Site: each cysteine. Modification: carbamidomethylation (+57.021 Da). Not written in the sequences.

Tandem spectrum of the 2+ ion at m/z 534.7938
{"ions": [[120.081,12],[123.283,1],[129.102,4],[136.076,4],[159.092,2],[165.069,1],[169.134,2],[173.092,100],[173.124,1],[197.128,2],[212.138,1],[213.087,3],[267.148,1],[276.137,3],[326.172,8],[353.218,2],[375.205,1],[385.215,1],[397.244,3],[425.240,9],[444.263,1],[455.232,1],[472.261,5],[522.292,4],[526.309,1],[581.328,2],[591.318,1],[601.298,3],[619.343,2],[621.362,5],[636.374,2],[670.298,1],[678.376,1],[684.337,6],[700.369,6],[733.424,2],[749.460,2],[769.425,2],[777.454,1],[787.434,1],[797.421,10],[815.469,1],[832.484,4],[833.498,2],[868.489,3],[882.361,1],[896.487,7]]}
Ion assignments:
y_2 +PG 173.092
b_2 +M[Oxidation]K 276.137
b_4 +PV 472.261
b_6 +PD 684.337
b_7 +L 797.421
b_8 +V 896.487
y_7-H2O 678.376
b_2-CH4SO 212.138
b_4-NH3 455.232
b_7-CH4SO 733.424
a_4 444.263
a_7 769.425
a_8 868.489
int PV-CO 169.134
int PV 197.128
int PD 213.087
int PDL 326.172
int VPDL 425.240
int PVPDL 522.292
int PVPDLV 621.362
Ranking:
1. M[Oxidation]KPVPDLVPG, probability 95%
Mods: oxidation on M1
Chemical formula: C48H81N11O14S
Calculated monoisotopic mass: 1067.5685 Da
Error: +4.2 ppm
Explained intensity: 73%
Taxon: Homo sapiens
Measured neutral mass: 1067.573 Da
Residues whose order the peaks leave open: M1-K2, P3-V4, P5-D6, P9-G10

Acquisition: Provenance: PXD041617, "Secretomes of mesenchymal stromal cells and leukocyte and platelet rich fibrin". Organism of origin: Homo sapiens. Sample details: material: L-PRF conditioned medium; extract: conditioned medium, 3 kDa ultrafiltration. Protein cleavage by trypsin. Instrument: LTQ Orbitrap Elite, HCD.